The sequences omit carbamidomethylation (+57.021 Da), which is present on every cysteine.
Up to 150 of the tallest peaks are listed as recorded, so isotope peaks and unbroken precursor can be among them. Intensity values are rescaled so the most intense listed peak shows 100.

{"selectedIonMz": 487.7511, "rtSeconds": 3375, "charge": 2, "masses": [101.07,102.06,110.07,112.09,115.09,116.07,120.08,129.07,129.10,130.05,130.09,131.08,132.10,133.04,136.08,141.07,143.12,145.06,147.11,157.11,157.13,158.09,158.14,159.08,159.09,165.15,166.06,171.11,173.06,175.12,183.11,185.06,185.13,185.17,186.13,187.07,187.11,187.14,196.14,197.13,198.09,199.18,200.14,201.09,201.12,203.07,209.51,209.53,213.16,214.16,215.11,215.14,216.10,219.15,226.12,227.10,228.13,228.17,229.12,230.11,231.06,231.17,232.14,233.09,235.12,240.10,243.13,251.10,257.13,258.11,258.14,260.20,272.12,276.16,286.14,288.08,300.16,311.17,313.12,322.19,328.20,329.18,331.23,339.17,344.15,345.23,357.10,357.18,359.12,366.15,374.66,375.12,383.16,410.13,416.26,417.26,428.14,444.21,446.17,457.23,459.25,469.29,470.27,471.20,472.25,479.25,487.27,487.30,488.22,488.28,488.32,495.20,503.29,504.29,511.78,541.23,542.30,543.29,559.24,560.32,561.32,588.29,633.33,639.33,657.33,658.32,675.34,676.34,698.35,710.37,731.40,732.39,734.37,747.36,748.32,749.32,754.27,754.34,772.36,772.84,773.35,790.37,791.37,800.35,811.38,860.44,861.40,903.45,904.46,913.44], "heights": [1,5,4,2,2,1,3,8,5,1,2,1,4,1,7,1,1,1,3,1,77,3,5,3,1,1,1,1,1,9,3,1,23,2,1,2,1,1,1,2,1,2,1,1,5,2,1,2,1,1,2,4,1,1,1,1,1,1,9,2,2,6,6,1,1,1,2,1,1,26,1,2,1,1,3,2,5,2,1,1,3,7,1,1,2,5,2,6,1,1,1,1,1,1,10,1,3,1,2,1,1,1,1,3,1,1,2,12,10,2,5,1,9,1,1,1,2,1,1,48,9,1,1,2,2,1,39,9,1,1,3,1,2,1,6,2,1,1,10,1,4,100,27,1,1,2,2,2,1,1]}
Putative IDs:
- ALDDGSALGR: very strong
Molecular formula: C39H67N13O16
Theoretical neutral mass: 973.4829 Da
Precursor mass error: +4.9 ppm
Share of listed intensity explained: 68%
Bond coverage: 9 of 9
Organism: Homo sapiens
Neutral mass: 973.488 Da
Fragment ions:
Imm-R-NH3: 112.09
int(SA-CO): 131.08
int(SA-H2O): 141.07
int(LG-CO): 143.12
int(GS): 145.06
y1-H2O: 157.11
a2: 157.13
y1-NH3: 158.09
a2 isotope: 158.14
int(SA): 159.08
int(LG): 171.11
int(DG): 173.06
y1: 175.12
b2: 185.13
b2 isotope: 186.13
int(GSA-H2O): 198.09
int(LD-CO): 201.12
int(DD-CO): 203.07
y2-NH3: 215.11
int(GSA): 216.10
int(LD): 229.12
int(DD): 231.06
y2: 232.14
int(DDG): 288.08
b3: 300.16
y3-NH3: 328.20
int(GSAL): 329.18
int(LDD): 344.15
y3: 345.23
int(DDGS): 375.12
y4: 416.26
y4 isotope: 417.26
y5: 503.29
y5 isotope: 504.29
b6-H2O: 541.23
y6-H2O: 542.30
y6-NH3: 543.29
b6: 559.24
y6: 560.32
y6 isotope: 561.32
y7-H2O: 657.33
y7-NH3: 658.32
y7: 675.34
y7 isotope: 676.34
y8-H2O: 772.36
y8-NH3: 773.35
y8: 790.37
y8 isotope: 791.37
y9: 903.45
y9 isotope: 904.46

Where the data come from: The sample is from Homo sapiens. Sample conditions: material: stimulated saliva; extract: LysC and trypsin digest; method: nano-LC C18 reversed phase, Q Exactive HF, top12 DDA HCD. The spectra were recorded with HCD fragmentation.